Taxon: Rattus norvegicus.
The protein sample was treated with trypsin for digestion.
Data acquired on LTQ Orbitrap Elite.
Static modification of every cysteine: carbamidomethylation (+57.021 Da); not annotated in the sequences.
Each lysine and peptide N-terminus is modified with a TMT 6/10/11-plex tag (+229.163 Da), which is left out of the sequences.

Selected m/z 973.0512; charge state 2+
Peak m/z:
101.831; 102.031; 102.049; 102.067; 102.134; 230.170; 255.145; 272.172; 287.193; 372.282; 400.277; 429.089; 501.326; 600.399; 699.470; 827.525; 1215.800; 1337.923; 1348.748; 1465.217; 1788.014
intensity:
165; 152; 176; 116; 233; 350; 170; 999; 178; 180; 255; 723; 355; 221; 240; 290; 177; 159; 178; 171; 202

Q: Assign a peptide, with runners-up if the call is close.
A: GLTVVQTFQELVEPR (prob. 0.99)

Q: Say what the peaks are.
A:
- y2, 272.172
- b1, 287.193
- b2, 400.277
- b3, 501.326
- b4, 600.399
- b5, 699.470
- b6, 827.525
- y2-NH3, 255.145
- a2, 372.282
- whole tag, 230.170